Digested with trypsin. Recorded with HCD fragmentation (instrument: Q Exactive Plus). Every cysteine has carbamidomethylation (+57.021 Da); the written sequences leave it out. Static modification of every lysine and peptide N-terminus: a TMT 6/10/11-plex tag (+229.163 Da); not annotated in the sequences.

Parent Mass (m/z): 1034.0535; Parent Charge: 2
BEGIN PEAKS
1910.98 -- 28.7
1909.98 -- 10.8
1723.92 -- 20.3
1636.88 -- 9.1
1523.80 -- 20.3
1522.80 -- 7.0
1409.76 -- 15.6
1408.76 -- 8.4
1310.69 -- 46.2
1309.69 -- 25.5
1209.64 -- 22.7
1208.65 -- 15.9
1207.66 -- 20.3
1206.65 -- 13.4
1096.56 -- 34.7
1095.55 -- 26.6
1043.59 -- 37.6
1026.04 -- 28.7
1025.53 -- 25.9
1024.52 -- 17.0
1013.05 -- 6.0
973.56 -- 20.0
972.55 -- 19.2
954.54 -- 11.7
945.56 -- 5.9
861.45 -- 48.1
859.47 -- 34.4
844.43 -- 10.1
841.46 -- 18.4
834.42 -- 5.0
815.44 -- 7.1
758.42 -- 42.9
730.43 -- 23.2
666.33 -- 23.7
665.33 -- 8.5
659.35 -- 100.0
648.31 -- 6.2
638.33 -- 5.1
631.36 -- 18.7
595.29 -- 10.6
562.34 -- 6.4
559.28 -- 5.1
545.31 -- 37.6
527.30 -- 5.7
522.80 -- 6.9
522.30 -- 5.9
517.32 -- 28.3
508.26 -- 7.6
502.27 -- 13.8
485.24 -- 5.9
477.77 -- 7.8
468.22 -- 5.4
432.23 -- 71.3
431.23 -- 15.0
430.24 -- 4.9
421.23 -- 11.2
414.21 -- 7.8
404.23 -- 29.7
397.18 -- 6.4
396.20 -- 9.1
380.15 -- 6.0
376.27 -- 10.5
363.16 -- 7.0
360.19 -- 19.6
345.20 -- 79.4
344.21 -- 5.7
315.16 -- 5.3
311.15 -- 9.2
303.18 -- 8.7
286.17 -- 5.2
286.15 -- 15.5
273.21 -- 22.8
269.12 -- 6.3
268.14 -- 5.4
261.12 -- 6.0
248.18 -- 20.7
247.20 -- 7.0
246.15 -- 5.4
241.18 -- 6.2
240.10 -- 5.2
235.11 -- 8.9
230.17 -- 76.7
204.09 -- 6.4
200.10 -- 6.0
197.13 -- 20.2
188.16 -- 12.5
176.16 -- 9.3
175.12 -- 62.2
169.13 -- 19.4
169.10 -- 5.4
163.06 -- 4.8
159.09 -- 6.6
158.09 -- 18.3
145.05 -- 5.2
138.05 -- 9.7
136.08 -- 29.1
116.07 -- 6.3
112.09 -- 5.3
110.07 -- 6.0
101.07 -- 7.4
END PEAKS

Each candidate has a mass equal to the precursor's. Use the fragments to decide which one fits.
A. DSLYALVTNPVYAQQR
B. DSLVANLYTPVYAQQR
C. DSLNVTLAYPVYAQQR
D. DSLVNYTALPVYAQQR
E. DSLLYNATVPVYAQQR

C (DSLNVTLAYPVYAQQR). Matching the b and y ions to the spectrum gives 12 for A, 12 for B, 21 for C, 14 for D and 12 for E.

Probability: 99%
Explained peaks: y1 (175.12) | y2 (303.18) | y4 (502.27) | y5 (665.33) | y7 (861.45) | y8 (1024.52) | y9 (1095.55) | y10 (1208.65) | y11 (1309.69) | y12 (1408.76) | y13 (1522.80) | b1 (345.20) | b2 (432.23) | b3 (545.31) | b4 (659.35) | b5 (758.42) | b6 (859.47) | b7 (972.55) | b8 (1043.59) | b9 (1206.65) | b13 (1636.88) | y1-NH3 (158.09) | y2-NH3 (286.15) | y3-NH3 (414.21) | y4-NH3 (485.24) | y5-NH3 (648.31) | y7-NH3 (844.43) | b3-H2O (527.30) | b6-H2O (841.46) | b7-H2O (954.54) | a2 (404.23) | a3 (517.32) | a4 (631.36) | a5 (730.43) | int PV-CO (169.13) | int PV (197.13) | int AQ (200.10) | int AY (235.11) | int YP (261.12) | int TLA (286.17) | int SLN (315.16) | int YPV (360.19) | int YAQ (363.16) | int AYPV (431.23) | int PVYAQ (559.28) | imm. Q (101.07) | imm. R-NH3 (112.09) | imm. Y (136.08) | intact tag (230.17) | b7 13C (973.56) | y9 13C (1096.56) | y10 13C (1209.64)